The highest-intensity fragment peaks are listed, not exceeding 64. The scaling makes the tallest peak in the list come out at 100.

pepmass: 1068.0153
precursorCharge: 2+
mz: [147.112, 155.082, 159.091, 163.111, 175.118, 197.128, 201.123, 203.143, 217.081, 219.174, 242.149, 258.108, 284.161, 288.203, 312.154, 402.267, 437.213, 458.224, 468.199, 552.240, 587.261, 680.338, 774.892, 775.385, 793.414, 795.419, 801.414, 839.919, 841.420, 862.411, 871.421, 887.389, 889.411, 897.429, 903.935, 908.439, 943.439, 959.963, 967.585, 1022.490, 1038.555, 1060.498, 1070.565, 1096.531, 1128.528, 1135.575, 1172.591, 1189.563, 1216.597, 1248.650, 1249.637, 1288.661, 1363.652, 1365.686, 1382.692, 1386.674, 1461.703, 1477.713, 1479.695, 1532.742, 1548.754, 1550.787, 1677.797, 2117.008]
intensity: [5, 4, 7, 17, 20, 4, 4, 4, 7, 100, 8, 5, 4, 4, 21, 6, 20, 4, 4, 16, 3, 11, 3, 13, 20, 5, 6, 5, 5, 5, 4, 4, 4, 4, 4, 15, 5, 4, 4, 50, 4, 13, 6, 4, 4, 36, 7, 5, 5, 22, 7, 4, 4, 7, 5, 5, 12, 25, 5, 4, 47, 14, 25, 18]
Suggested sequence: DTLQEANDILNN(+0.98)LKDFDR (98%)
Modifications: deamidation on N12; Monoisotopic mass: 2134.0178 Da; Explained intensity: 51%; Cleavages seen: 13 of 17; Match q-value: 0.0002; Source protein: Laminin subunit gamma-1 (LAMC1, P11047); Protein positions: 1358-1375
Annotated peaks: y1 (175.118), b2 (217.081), internal-LQ (242.149), internal-QE (258.108), b3-18 (312.154), y3 (437.213), b4 (458.224), y4 (552.240), b5 (587.261), y5 (680.338), y13(2+) (774.892), y6 (793.414), b8 (887.389), y7 (908.439), y16(2+) (959.963), y8 (1022.490), b10-17 (1096.531), y9 (1135.575), y10 (1248.650), y12 (1477.713), y13 (1548.754), y14 (1677.797)

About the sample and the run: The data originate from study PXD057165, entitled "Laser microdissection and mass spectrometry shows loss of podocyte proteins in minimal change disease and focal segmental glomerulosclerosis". Biological source: Homo sapiens. Conditions of this sample: material: kidney glomeruli (laser-microdissected, FFPE biopsy); clinical group: primary focal segmental glomerulosclerosis. Protease for the digest: trypsin. Source instrument: Q Exactive.